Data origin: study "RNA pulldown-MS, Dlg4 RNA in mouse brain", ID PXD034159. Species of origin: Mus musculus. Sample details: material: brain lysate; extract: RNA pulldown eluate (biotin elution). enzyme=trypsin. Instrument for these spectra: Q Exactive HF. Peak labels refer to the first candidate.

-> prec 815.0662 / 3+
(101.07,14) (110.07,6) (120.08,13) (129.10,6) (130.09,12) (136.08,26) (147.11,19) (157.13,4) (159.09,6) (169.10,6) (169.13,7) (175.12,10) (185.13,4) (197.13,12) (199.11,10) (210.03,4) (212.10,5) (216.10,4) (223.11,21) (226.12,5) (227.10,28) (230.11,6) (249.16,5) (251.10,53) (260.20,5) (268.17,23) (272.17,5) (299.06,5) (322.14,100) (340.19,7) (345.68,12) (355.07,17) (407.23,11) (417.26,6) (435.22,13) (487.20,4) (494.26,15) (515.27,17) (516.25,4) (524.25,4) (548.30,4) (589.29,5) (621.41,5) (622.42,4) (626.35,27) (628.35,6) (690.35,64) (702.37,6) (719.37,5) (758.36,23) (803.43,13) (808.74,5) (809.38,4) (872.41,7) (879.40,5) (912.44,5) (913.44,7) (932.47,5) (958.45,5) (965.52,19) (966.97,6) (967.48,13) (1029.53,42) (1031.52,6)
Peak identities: y1-H2O (129.10); y1-NH3 (130.09); Y immonium (136.08); y1 (147.11); internal AL-CO (157.13); internal AP (169.10); internal PV-CO (169.13); internal AL (185.13); internal PV (197.13); internal TP (199.11); a2 (223.11); internal PAG (226.12); internal PE (227.10); b2 (251.10); y2 (260.20); internal PVA (268.17); b3 (322.14); internal PEL (340.19); y6^2+ (345.68); y3 (407.23); b4 (435.22); internal PAGC[Carbamidomethyl]T (487.20); internal PVAPE (494.26); y9^2+ (515.27); y6-CH4SO (626.35); y6 (690.35); y14^2+ (758.36); y7 (803.43); precursor-NH3^3+ (809.38); y8 (932.47); y9-CH4SO (965.52); y9 (1029.53)
What it could be:
* SYALPVAPEPAGC[Carbamidomethyl]TPELPGEM[Oxidation]IK: 0.99
Formula: C108H171N25O35S2
Error: -1.8 ppm
Bond coverage: 11 of 22